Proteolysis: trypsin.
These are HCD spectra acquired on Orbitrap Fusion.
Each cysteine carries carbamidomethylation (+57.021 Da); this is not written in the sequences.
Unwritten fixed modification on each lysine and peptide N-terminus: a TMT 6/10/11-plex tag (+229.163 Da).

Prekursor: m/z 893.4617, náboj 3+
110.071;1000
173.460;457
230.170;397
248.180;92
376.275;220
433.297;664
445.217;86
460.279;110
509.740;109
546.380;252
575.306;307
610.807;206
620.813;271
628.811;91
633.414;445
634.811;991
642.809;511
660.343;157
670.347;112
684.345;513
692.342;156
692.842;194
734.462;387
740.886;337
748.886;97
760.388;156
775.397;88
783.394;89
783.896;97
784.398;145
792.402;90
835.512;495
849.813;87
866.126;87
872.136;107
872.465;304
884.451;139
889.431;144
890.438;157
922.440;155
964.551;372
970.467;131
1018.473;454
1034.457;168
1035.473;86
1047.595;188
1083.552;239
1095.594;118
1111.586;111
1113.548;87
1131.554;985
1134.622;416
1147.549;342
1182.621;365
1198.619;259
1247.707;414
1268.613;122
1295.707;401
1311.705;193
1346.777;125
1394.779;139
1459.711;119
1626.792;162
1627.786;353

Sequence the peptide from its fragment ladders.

At charge 3+, a precursor m/z of 893.4617 gives a neutral mass of 2677.363 Da.

Stepping through the y ions from the C-terminus, beginning from water plus a proton (19.018):
y1 376.275: +357.257 = K(+229.16)
y2 433.297: +57.022 = G
y3 546.380: +113.083 = L/I
y4 633.414: +87.034 = S
y5 734.462: +101.048 = T
y6 835.512: +101.050 = T
y7 964.551: +129.039 = E
y8 1111.586: +147.035 = M(+15.99)
y9 1198.619: +87.033 = S
y10 1311.705: +113.086 = L/I
Intact peptide (MH+) less the final y ion: 1366.67 = a stretch of undetermined residues

b series, read from the N-terminus, beginning at a proton (1.007):
b2 460.279: +459.272 = possibly E + T, or M + V, after taking off the terminal +229.16
b3 575.306: +115.027 = possibly D
b5 760.388: +185.082 = possibly A + N, or G + Q
b6 889.431: +129.043 = E
b7 1018.473: +129.042 = E
b8 1131.554: +113.081 = L/I
b9 1268.613: +137.059 = H

Across the two ladders, b 1268.613 to the complement of y 1311.705: 99.06 = V

Sequence with mass gaps: [459.272][115.027][185.082]EELHVLSM[+15.9949]ETTSLGK. Leu and Ile weigh the same, so both are written L.

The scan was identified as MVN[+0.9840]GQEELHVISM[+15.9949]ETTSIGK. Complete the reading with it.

[+229.1629]-MV accounts for the 459.272 gap (calc. 459.272).
N[+0.9840] accounts for the 115.027 gap (calc. 115.027).
GQ accounts for the 185.082 gap (calc. 185.080).
Its calculated mass is 2677.371 Da, and the precursor gives 2677.363.

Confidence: near certain
Annotated peaks: 376.275: y1, 433.297: y2, 546.380: y3, 633.414: y4, 734.462: y5, 835.512: y6, 964.551: y7, 1111.586: y8, 1198.619: y9, 1311.705: y10, 460.279: b2, 575.306: b3, 760.388: b5, 889.431: b6, 1018.473: b7, 1131.554: b8, 1268.613: b9, 634.811: b9²⁺, 684.345: b10²⁺, 740.886: b11²⁺, 784.398: b12²⁺, 922.440: b14²⁺, 1047.595: y8-CH4SO, 1134.622: y9-CH4SO, 1247.707: y10-CH4SO, 1346.777: y11-CH4SO, 1113.548: b8-H2O, 775.397: b12-H2O²⁺, 872.136: precursor-CH4SO³⁺, 110.071: imm. H, 230.170: cleaved tag, 872.465: precursor-CH4SO³⁺+i, 890.438: b6+i